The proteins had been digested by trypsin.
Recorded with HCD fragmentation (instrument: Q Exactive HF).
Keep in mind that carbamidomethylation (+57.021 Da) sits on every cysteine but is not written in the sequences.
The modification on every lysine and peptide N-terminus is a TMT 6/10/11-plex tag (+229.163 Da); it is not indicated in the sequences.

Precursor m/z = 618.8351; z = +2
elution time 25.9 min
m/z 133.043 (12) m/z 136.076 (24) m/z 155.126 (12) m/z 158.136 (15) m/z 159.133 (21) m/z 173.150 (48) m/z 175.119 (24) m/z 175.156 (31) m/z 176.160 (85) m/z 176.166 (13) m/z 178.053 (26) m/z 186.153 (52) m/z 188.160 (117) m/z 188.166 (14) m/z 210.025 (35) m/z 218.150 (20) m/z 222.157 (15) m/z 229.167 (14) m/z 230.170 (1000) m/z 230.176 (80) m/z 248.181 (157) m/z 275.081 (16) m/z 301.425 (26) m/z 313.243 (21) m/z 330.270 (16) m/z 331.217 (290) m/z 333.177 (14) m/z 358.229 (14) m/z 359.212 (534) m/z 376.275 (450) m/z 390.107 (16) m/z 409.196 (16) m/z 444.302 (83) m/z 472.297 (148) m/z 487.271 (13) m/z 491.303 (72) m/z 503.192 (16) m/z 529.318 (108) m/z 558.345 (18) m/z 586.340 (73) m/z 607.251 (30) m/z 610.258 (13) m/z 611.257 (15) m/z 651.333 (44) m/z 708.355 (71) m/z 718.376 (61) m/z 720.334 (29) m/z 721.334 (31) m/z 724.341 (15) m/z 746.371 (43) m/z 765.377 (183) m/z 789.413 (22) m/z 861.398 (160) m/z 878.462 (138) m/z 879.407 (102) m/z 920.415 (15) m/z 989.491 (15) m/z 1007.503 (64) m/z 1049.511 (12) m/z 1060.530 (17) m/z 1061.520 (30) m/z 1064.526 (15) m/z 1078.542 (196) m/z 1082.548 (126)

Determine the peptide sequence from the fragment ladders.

At charge 2+, a precursor m/z of 618.8351 gives a neutral mass of 1235.656 Da.

Beginning at water plus a proton (19.018), read the y ions from the C-terminus:
y1 376.275: +357.257 = K(+229.16)
y2 491.303: +115.028 = D
y3 651.333: +160.030 = C(+57.02)
y4 708.355: +57.022 = G
y5 765.377: +57.022 = G
y6 878.462: +113.085 = L/I
From the last y ion up to MH+: 358.20 = E with the terminal +229.16

b ions read from the N-terminal end; the starting point is a proton (1.007):
b1 359.212: +358.205 = E with the terminal +229.16
b2 472.297: +113.085 = L/I
b3 529.318: +57.021 = G
b4 586.340: +57.022 = G
b5 746.371: +160.031 = C(+57.02)
b6 861.398: +115.027 = D
The whole peptide (MH+ - H2O) lies 357.25 above the last b ion, matching K(+229.16)

The match is the peptide ELGGCDK. Its calculated mass is 1235.659 Da. Note that the steps do not separate L from I.

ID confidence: near certain
Ions assigned:
230.170 intact tag
359.212 b1
376.275 y1
331.217 a1
765.377 y5
861.398 b6
472.297 b2
878.462 y6
529.318 b3
444.302 a2
586.340 b4
491.303 y2
708.355 y4
718.376 a5
651.333 y3
746.371 b5
558.345 a4
275.081 GGC internal
390.107 GGCD internal
133.043 immonium C(cam)